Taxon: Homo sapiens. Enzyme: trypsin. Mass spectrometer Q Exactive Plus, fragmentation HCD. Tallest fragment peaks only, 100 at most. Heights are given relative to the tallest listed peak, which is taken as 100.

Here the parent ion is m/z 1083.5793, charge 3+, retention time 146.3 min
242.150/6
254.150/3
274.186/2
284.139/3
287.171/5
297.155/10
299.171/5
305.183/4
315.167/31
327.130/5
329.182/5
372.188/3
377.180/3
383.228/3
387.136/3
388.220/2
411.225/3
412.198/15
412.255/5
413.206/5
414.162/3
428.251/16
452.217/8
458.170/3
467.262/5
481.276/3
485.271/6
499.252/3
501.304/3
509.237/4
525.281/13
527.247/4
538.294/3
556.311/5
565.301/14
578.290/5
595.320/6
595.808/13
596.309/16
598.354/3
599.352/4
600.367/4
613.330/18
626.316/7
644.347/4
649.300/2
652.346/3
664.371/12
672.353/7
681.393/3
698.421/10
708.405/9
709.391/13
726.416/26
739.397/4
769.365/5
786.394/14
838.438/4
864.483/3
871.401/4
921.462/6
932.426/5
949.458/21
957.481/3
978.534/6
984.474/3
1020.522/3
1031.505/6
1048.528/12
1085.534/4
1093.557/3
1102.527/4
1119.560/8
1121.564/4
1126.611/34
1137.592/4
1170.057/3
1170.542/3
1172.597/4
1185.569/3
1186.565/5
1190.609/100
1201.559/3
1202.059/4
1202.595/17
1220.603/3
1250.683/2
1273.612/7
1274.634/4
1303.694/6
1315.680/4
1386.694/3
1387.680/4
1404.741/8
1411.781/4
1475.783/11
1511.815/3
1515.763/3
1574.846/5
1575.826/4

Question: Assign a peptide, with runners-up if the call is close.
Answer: NSILQGIPWQLFNYVATIPDNSIVLM(+15.99)ASK
Confidence in the match: 0.99

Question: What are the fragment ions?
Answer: [(242.150, "int. LQ"), (284.139, "int. PW"), (287.171, "a(3)"), (297.155, "b(3)-H2O"), (299.171, "int. LQG"), (305.183, "y(3)"), (315.167, "b(3)"), (327.130, "int. PDN"), (377.180, "int. NYV"), (383.228, "int. ATIP"), (388.220, "y(4)-CH4SO"), (411.225, "b(4)-NH3"), (412.198, "int. PWQ"), (412.255, "int. ILQG"), (414.162, "int. PDNS"), (428.251, "b(4)"), (452.217, "y(4)"), (501.304, "y(5)-CH4SO"), (525.281, "int. IPWQ"), (527.247, "int. PDNSI"), (538.294, "b(5)-H2O"), (556.311, "b(5)"), (565.301, "y(5)"), (595.320, "b(6)-H2O"), (595.808, "y(11)++"), (596.309, "b(6)-NH3"), (613.330, "b(6)"), (626.316, "int. PDNSIV"), (652.346, "y(12)++"), (664.371, "y(6)"), (672.353, "int. PWQLF"), (698.421, "a(7)"), (708.405, "b(7)-H2O"), (709.391, "b(7)-NH3"), (726.416, "b(7)"), (786.394, "int. PWQLFN"), (864.483, "y(8)"), (978.534, "y(9)"), (1093.557, "y(10)"), (1126.611, "y(11)-CH4SO"), (1172.597, "y(11)-H2O"), (1190.609, "y(11)"), (1250.683, "b(11)"), (1303.694, "y(12)"), (1404.741, "y(13)"), (1411.781, "y(14)-CH4SO"), (1475.783, "y(14)"), (1511.815, "b(13)"), (1574.846, "y(15)")]

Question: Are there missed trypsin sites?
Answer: No, none.

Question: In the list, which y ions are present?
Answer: y3, y4, y5, y6, y8, y9, y10, y11, y12, y13, y14 and y15.

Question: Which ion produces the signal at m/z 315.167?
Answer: At m/z 315.167 the ion is b(3), which denotes the first 3 residues (NSI), charge 1+.